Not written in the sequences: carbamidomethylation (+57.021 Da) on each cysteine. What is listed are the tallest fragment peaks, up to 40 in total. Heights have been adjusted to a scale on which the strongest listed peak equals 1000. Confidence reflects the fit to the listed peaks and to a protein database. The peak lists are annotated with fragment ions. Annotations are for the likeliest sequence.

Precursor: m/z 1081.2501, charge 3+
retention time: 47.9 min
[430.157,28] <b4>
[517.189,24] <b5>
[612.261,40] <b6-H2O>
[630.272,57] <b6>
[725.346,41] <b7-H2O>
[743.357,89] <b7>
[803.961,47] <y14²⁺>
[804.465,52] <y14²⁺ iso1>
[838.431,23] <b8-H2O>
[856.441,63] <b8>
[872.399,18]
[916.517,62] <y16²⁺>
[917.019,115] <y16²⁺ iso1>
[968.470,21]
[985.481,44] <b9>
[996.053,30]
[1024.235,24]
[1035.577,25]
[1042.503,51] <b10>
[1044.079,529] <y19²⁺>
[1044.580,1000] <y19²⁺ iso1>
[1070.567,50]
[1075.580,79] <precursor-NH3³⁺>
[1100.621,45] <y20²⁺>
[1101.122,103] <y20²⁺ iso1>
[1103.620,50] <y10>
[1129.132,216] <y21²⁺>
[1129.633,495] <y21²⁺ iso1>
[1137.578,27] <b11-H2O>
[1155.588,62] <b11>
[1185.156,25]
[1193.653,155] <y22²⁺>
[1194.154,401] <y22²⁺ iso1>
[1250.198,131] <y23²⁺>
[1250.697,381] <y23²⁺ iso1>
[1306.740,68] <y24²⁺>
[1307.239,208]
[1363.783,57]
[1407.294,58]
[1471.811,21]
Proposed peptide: GDQESLLLEGLPGTPQPHRLPLAGTTFQLR
Assignment confidence: good, 90%
Molecular formula: C144H233N41O44
Theoretical neutral mass: 3240.7255 Da
Precursor error: +0.9 ppm
Matched intensity: 89%
Backbone bonds with an ion: 11 of 29
Measured neutral mass: 3240.728 Da
Residues the ladder does not order: G1-E4, P12-T14, P15-Q16, P17-L20, P21-R30

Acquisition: Experimental condition: run type: standard. The fragments were produced by HCD. Origin: chemical peptide synthesis.